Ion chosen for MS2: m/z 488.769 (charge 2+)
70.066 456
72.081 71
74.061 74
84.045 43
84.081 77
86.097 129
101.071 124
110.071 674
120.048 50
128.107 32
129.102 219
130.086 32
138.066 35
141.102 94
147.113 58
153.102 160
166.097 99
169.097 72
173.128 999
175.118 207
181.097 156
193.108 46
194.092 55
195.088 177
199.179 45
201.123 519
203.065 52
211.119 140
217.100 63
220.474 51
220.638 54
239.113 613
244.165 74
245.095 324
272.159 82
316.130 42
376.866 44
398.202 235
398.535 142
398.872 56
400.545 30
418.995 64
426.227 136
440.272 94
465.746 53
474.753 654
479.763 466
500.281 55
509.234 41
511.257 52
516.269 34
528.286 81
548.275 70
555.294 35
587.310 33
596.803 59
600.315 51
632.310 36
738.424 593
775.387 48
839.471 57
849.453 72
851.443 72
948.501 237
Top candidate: HTPLPQQR
Estimated confidence: 0.98
Other contenders: nothing close
PTMs: none
Chemical formula: C42H69N15O12
Monoisotopic mass: 975.5250 Da
Share of listed intensity explained: 38%
Backbone bonds with an ion: 4 of 7
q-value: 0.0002
Source protein: Telomere length regulation protein TEL2 homolog (TELO2, Q9Y4R8)
Organism: Homo sapiens
Measured neutral mass: 975.523 Da
Fragment annotation:
- 175.118: y_1
- 528.286: y_4
- 738.424: y_6
- 839.471: y_7
- 239.113: b_2
- 511.257: y_4-NH3
- 211.119: a_2
- 479.763: precursor-H2O++
- 70.066: immonium P
- 74.061: immonium T
- 84.045: immonium Q-NH3
- 86.097: immonium L/I
- 101.071: immonium Q
- 110.071: immonium H

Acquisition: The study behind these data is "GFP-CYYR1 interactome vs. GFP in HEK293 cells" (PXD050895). Taxonomy: Homo sapiens. Recorded for this sample: strain: HEK293; material: cell lysate; extract: GFP-Trap affinity pull-down. The protease here was trypsin. Instrument and fragmentation method: Q Exactive HF-X, HCD.